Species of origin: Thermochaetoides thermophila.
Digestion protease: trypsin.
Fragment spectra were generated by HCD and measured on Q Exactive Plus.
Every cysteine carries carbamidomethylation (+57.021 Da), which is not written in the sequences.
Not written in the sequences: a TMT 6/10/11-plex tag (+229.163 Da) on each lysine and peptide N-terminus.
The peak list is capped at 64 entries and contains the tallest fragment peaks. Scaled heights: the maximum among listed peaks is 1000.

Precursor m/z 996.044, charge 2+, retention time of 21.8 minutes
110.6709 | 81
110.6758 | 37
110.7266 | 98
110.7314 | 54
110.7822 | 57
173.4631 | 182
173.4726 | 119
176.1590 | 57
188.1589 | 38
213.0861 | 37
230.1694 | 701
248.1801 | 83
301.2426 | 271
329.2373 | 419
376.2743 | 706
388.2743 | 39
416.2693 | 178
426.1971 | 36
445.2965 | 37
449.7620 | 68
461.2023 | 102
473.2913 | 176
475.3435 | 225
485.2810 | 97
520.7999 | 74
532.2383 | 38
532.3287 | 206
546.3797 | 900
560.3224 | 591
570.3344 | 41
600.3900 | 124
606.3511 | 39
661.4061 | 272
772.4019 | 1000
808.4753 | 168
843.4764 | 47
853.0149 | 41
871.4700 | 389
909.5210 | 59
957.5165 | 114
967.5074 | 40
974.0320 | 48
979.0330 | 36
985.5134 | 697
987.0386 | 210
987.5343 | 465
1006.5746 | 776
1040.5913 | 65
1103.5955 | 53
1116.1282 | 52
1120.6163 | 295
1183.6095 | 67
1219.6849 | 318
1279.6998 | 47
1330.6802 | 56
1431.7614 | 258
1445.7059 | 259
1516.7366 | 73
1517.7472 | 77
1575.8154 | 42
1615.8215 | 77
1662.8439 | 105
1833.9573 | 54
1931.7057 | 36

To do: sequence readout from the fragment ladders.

The precursor sits at m/z 996.044 with charge 2+, so the neutral mass is 1990.073 Da.

y series (read from the C-terminus; start 19.018, water plus a proton):
y1 376.2743: +357.2565 = K(+229.16)
y2 475.3435: +99.0692 = V
y3 546.3797: +71.0362 = A
y4 661.4061: +115.0264 = D
y5 808.4753: +147.0692 = F
y6 909.5210: +101.0457 = T
y7 1006.5746: +97.0536 = P
y8 1120.6163: +114.0417 = N
y9 1219.6849: +99.0686 = V
y11 1431.7614: +212.0765 = a gap consistent with D + P
y13 1575.8154: +144.0540 = a gap consistent with G + S
y14 1662.8439: +87.0285 = S
Subtract the last y ion from the whole peptide (MH+): 328.24 = V with the terminal +229.16

b ions: N-terminus first, starting mass one proton (1.007):
b1 329.2373: +328.2300 = V with the terminal +229.16
b2 416.2693: +87.0320 = S
b3 473.2913: +57.0220 = G
b4 560.3224: +87.0311 = S
b6 772.4019: +212.0795 = a gap consistent with D + P
b7 871.4700: +99.0681 = V
b8 985.5134: +114.0434 = N
b10 1183.6095: +198.0961 = a gap consistent with P + T
b11 1330.6802: +147.0707 = F
b12 1445.7059: +115.0257 = D
b13 1516.7366: +71.0307 = A
b14 1615.8215: +99.0849 = V
What remains between the final b ion and the whole peptide (MH+, less water)? 357.25 = K(+229.16)

Partial sequence: VSGS[212.0795 Da]VNPTFDAVK.

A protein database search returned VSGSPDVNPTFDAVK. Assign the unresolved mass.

The gap of 212.0795 is PD, calculated 212.080.
The whole peptide comes to 1990.078 Da, against 1990.073 measured.

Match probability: 99%
Fragment ions: 213.09: internal-PD; 230.17: intact tag; 301.24: a1+; 329.24: b1+; 376.27: y1+; 388.27: a2+; 416.27: b2+; 426.20: internal-PDVN; 445.30: a3+; 461.20: internal-PTFD; 473.29: b3+; 475.34: y2+; 532.24: internal-PTFDA; 532.33: a4+; 546.38: y3+; 560.32: b4+; 661.41: y4+; 772.40: b6+; 808.48: y5+; 843.48: a7+; 871.47: b7+; 909.52: y6+; 957.52: a8+; 967.51: b8-H2O+; 985.51: b8+; 987.04: p-H2O++; 987.53: p-NH3++; 1006.57: y7+; 1103.60: y8-NH3+; 1120.62: y8+; 1183.61: b10+; 1219.68: y9+; 1330.68: b11+; 1431.76: y11+; 1445.71: b12+; 1516.74: b13+; 1517.75: b13+ 13C; 1575.82: y13+; 1615.82: b14+; 1662.84: y14+